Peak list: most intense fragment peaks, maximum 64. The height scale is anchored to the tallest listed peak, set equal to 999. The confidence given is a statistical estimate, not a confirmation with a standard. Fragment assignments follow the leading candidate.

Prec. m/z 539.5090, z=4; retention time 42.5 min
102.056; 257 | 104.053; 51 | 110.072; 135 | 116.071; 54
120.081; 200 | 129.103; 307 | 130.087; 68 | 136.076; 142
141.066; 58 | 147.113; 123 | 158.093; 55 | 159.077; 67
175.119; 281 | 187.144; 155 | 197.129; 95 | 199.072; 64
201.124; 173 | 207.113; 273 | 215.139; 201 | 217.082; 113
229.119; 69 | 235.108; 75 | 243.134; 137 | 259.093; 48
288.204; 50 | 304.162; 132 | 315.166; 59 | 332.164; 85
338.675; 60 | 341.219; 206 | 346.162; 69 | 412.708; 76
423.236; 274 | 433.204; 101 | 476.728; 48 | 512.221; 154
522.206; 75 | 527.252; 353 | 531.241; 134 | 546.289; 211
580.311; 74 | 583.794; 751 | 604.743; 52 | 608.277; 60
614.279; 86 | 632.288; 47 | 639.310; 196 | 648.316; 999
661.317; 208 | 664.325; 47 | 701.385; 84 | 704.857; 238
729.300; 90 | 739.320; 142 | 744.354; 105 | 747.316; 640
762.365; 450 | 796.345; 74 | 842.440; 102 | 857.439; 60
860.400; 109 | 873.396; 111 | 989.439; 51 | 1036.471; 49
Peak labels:
y1 +R	175.12
y3 +FT	423.24
y6 +EED	796.35
y7++ +R	476.73
y8++ +T	527.25
y9++ +I	583.79
y10++ +E	648.32
y11++ +I	704.86
y12++ +D	762.37
b3 +KGE	315.17
b5 +SQ[Deamidated]	531.24
b6 +T	632.29
b7 +D	747.32
b8 +I	860.40
b9 +E	989.44
y1-NH3	158.09
y8-NH3	1036.47
y10-H2O++	639.31
b7-H2O	729.30
internal-IT-CO	187.14
internal-IT-H2O	197.13
internal-ES-H2O	199.07
internal-DI-CO	201.12
internal-IT	215.14
internal-ES	217.08
internal-DI	229.12
internal-IE	243.13
internal-EE	259.09
imm E	102.06
imm F	120.08
Plausible peptides: {"KGESQ[Deamidated]TDIEITREEDFTR": "99%"}
PTMs: deamidation on Q5; Elemental formula: C89H143N25O37; Share of listed intensity explained: 63%; Protein match: T-complex protein 1 subunit gamma (CCT3, P49368); Residues: 249-266; Organism: Homo sapiens; Precursor neutral mass: 2154.007 Da; Residues whose order the peaks leave open: K1-E3, S4-Q5, E13-D15, F16-T17

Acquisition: The biological material was derived from Homo sapiens. The sample: material: kidney tissue; method: LC-MS/MS, Q Exactive HF. Proteins were cut into peptides with trypsin. The method of fragmentation was HCD.